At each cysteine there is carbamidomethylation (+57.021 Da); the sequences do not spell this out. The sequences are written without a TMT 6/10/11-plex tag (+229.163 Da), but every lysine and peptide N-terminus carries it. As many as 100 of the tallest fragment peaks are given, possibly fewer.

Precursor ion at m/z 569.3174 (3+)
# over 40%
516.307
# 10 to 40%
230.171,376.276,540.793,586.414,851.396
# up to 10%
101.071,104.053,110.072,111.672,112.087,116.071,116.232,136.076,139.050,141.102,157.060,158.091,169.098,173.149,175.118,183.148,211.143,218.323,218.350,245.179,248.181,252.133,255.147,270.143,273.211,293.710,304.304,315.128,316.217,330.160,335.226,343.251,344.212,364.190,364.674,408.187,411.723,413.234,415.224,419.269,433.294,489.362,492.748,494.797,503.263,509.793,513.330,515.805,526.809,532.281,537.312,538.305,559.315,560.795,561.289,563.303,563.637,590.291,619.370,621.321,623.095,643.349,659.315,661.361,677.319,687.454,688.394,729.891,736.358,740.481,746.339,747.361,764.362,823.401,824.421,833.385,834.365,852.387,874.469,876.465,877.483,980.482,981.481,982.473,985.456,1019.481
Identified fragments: 376.276 -> y1 +K; 489.362 -> y2 +I; 586.414 -> y3 +P; 293.710 -> y3^2; 687.454 -> y4 +T; 503.263 -> b3 +GES; 590.291 -> b4 +S; 677.319 -> b5 +S; 764.362 -> b6 +S; 851.396 -> b7 +S; 1019.481 -> b9 +PA; 335.226 -> y4-18^2; 740.481 -> y5-18; 419.269 -> y6-18^2; 659.315 -> b5-18; 746.339 -> b6-18; 833.385 -> b7-18; 823.401 -> a7; 563.303 -> precursor-18^3; 563.637 -> precursor-17^3; 252.133 -> int. PAT-18; 270.143 -> int. PAT; 230.171 -> whole tag
Likeliest peptide: GESSSSSPATPIK
Estimated probability: 0.99
Modifications: only the fixed ones
Formula: C67[13C]8H126N16[15N]2O26
Calculated mass: 1704.9300 Da
Mass error: +0.2 ppm
Bond coverage: 9 of 12
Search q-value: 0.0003
Neutral mass: 1704.930 Da
Residues the ladder does not order: G1-S3, P8-A9

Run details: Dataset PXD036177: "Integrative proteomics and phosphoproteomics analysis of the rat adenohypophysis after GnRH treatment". Taxon: Rattus norvegicus. Sample details: material: adenohypophysis; multiplexed conditions: negative control and GnRH (gonadorelin) treated. Enzyme: trypsin. Fragmentation was carried out by HCD, with Q Exactive HF as the instrument.